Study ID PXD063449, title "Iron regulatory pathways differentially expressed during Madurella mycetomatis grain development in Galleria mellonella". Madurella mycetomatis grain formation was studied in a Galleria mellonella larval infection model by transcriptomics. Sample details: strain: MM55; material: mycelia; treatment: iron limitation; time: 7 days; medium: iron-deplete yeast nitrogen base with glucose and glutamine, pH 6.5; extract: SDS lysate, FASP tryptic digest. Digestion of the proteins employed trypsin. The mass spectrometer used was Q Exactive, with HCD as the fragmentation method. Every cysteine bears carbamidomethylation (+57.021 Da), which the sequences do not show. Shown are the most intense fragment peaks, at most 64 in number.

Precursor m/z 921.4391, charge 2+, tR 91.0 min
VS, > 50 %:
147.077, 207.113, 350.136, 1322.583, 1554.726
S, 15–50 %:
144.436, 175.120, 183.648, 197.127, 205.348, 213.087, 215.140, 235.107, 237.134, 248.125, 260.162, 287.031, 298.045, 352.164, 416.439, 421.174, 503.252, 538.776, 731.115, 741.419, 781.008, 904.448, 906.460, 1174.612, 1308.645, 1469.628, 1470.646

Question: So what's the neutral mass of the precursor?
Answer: Mass (neutral) 1840.864 Da, computed as (m/z − 1.00728) × 2.

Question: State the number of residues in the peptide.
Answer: Its length is 15 residues.

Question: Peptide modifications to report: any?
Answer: Nope.

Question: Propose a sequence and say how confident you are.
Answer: SFDALDSWRDEFLIQ (99%)

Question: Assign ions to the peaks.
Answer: 147.077 -> y1, 1322.583 -> b11, 207.113 -> a2, 350.136 -> b3, 1308.645 -> y10, 260.162 -> y2, 235.107 -> b2, 1469.628 -> b12, 421.174 -> b4

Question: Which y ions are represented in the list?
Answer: y1, y2 and y10.